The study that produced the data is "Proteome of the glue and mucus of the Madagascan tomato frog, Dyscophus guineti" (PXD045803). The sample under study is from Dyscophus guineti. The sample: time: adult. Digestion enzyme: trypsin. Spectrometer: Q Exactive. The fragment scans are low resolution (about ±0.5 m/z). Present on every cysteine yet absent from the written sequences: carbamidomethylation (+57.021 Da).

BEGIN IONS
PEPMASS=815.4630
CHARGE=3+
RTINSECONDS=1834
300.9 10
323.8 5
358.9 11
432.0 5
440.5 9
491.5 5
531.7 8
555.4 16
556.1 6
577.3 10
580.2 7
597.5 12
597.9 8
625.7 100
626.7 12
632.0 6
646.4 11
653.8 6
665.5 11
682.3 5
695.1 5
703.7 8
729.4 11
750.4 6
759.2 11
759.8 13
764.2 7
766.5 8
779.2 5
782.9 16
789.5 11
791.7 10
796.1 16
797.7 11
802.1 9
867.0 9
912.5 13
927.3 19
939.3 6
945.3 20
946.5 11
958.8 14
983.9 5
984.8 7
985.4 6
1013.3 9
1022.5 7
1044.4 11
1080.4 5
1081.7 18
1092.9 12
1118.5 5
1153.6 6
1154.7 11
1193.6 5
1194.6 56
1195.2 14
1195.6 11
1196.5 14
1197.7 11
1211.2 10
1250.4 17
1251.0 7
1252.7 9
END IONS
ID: VGKDETVRVPIPPEVGSEPVVIK
Conf.: confident
Competing matches: none in contention
Modifications: none
Monoisotopic mass: 2443.3686 Da
Mass error: -0.6 ppm
Backbone bonds with an ion: 10 of 22
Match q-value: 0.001
Source protein: PRIT domain-containing protein (A0AAU7BBB6)
Precursor neutral mass: 2443.367 Da
Annotation:
358.9: y3
555.4: y5
577.3: y11²⁺
597.9: b11²⁺
625.7: y12²⁺
646.4: b12²⁺
695.1: b13²⁺
729.4: b7
750.4: b14-H2O²⁺
759.8: b14²⁺
927.3: y9
945.3: b18²⁺
958.8: y18²⁺
1080.4: y20²⁺
1092.9: b21²⁺
1153.6: y11
1194.6: b11